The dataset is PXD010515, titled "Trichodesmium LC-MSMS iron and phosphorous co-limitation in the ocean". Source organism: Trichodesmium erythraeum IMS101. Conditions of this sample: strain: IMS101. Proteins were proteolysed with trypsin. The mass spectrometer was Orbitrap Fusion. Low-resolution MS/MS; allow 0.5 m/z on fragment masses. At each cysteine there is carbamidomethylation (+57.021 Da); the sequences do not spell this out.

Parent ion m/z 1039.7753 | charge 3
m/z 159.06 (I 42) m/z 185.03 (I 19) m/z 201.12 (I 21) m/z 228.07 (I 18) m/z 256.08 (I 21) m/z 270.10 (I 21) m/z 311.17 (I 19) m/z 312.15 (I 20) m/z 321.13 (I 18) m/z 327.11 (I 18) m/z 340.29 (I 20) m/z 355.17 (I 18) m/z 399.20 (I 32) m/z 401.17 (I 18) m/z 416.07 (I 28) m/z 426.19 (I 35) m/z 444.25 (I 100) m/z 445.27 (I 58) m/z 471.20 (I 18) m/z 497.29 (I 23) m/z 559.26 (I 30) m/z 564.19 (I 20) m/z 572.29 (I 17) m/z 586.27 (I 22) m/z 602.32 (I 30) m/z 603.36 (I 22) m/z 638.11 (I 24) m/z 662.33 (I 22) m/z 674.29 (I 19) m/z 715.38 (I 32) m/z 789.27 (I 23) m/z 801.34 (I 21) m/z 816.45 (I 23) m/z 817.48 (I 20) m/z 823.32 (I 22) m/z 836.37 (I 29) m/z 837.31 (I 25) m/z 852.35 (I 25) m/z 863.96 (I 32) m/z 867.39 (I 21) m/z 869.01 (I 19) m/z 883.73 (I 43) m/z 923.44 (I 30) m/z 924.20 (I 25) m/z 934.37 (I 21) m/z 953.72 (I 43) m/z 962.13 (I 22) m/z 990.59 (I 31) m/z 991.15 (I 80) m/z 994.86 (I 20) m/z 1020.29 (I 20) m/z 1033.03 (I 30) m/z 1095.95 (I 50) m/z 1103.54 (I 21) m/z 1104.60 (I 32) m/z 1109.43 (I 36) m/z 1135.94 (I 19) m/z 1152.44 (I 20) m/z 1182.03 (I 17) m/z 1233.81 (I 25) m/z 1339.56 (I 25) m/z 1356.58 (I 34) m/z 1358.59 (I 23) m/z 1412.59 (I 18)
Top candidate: GASWLVGCQNSDGGWGESCWSYNDPSLK (0.90)
Modified residues: only the fixed ones | Chemical formula: C134H189N37O46S2 | Monoisotopic mass: 3116.3029 Da | Mass error: +0.4 ppm | Share of listed intensity explained: 22% | Cleavages seen: 7 of 27 | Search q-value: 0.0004 | Protein: Squalene-hopene cyclase (Tery_0727, Q118B5) | Location: 517-544 | Residues the ladder does not order: G1-W4, L5-E17, S18-C19, Y22-N23, P25-K28
Ions assigned:
m/z 159.06 (I 42)(immonium W) m/z 185.03 (I 19)(unknown) m/z 201.12 (I 21)(unknown) m/z 228.07 (I 18)(unknown) m/z 256.08 (I 21)(unknown) m/z 270.10 (I 21)(unknown) m/z 311.17 (I 19)(unknown) m/z 312.15 (I 20)(unknown) m/z 321.13 (I 18)(unknown) m/z 327.11 (I 18)(unknown) m/z 340.29 (I 20)(unknown) m/z 355.17 (I 18)(unknown) m/z 399.20 (I 32)(unknown) m/z 401.17 (I 18)(unknown) m/z 416.07 (I 28)(unknown) m/z 426.19 (I 35)(unknown) m/z 444.25 (I 100)(y4+) m/z 445.27 (I 58)(unknown) m/z 471.20 (I 18)(unknown) m/z 497.29 (I 23)(b5-H2O+) m/z 559.26 (I 30)(y5+) m/z 564.19 (I 20)(unknown) m/z 572.29 (I 17)(unknown) m/z 586.27 (I 22)(a6+) m/z 602.32 (I 30)(unknown) m/z 603.36 (I 22)(unknown) m/z 638.11 (I 24)(unknown) m/z 662.33 (I 22)(unknown) m/z 674.29 (I 19)(unknown) m/z 715.38 (I 32)(unknown) m/z 789.27 (I 23)(unknown) m/z 801.34 (I 21)(unknown) m/z 816.45 (I 23)(unknown) m/z 817.48 (I 20)(unknown) m/z 823.32 (I 22)(unknown) m/z 836.37 (I 29)(y7+) m/z 837.31 (I 25)(unknown) m/z 852.35 (I 25)(unknown) m/z 863.96 (I 32)(unknown) m/z 867.39 (I 21)(unknown) m/z 869.01 (I 19)(unknown) m/z 883.73 (I 43)(unknown) m/z 923.44 (I 30)(y8+) m/z 924.20 (I 25)(unknown) m/z 934.37 (I 21)(unknown) m/z 953.72 (I 43)(unknown) m/z 962.13 (I 22)(unknown) m/z 990.59 (I 31)(unknown) m/z 991.15 (I 80)(unknown) m/z 994.86 (I 20)(unknown) m/z 1020.29 (I 20)(unknown) m/z 1033.03 (I 30)(unknown) m/z 1095.95 (I 50)(unknown) m/z 1103.54 (I 21)(unknown) m/z 1104.60 (I 32)(unknown) m/z 1109.43 (I 36)(y9+) m/z 1135.94 (I 19)(unknown) m/z 1152.44 (I 20)(unknown) m/z 1182.03 (I 17)(unknown) m/z 1233.81 (I 25)(unknown) m/z 1339.56 (I 25)(y11-NH3+) m/z 1356.58 (I 34)(y11+) m/z 1358.59 (I 23)(y24++) m/z 1412.59 (I 18)(unknown)